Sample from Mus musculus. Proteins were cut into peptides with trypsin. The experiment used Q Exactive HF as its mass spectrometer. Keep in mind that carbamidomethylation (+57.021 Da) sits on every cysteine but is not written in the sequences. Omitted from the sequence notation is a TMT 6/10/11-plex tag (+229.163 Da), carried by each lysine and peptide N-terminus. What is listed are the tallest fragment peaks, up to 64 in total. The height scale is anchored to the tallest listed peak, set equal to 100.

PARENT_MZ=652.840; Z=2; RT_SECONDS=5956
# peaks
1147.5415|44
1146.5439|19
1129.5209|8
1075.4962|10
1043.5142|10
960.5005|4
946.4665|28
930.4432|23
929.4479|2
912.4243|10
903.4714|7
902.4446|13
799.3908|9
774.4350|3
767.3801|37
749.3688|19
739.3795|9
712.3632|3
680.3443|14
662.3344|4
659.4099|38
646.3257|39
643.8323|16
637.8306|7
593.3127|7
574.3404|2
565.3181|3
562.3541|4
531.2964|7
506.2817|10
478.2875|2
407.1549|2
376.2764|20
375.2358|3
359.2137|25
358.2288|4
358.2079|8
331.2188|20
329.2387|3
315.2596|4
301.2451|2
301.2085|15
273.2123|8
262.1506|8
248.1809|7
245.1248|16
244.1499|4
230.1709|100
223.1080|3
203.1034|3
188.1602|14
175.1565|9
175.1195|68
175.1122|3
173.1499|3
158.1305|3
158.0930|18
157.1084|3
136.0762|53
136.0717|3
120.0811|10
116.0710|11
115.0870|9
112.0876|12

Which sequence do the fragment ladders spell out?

The precursor, m/z 652.840 with charge state 2+, has neutral mass 1303.665 Da.

We read the y series from the C-terminus, starting from water plus a proton (19.018):
y1 175.1195: +156.1017 = R
y2 262.1506: +87.0311 = S
y3 375.2358: +113.0852 = L/I
y? 712.3632: +337.1274 = a gap (residues unknown)
y? 799.3908: +87.0276 = S
y? 946.4665: +147.0757 = F
Step from the final y ion to the whole peptide (MH+): 358.21 = perhaps E, after taking off the terminal +229.16

b ions, from the N-terminus, starting at a proton (1.007):
b1 359.2137: +358.2064 = perhaps E, after taking off the terminal +229.16
b2 506.2817: +147.0680 = F
b3 593.3127: +87.0310 = S
b4 680.3443: +87.0316 = S
b5 767.3801: +87.0358 = S
b6 930.4432: +163.0631 = Y
b7 1043.5142: +113.0710 = L/I
Step from the last b ion to MH+ less water: 243.15 = a gap that fits R + S (order open)

What the steps support is (358.2064 Da)FSSSYLSR; they leave the rest open. Any L could be I.

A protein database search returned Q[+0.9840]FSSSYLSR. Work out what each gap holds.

358.2064: [+229.1629]-Q[+0.9840], 358.206 by calculation
Calculated mass 1303.661 Da; observed 1303.665 Da.

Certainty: high, 99%
Labelled peaks: 230.17 [cleaved tag], 175.12 [y1], 136.08 [immonium Y], 767.38 [b5], 946.47 [y8], 359.21 [b1], 930.44 [b6], 331.22 [a1], 749.37 [b5-H2O], 158.09 [y1-NH3], 643.83 [p-H2O^2+], 245.12 [y2-NH3], 680.34 [b4], 902.44 [a6], 112.09 [immonium R-NH3], 120.08 [immonium F], 912.42 [b6-H2O], 1043.51 [b7], 506.28 [b2], 739.38 [a5], 799.39 [y7], 358.21 [y3-NH3], 262.15 [y2], 593.31 [b3], 662.33 [b4-H2O], 375.24 [y3], 565.32 [a3], 712.36 [y6], 157.11 [y1-H2O], 478.29 [a2], 929.45 [y8-NH3]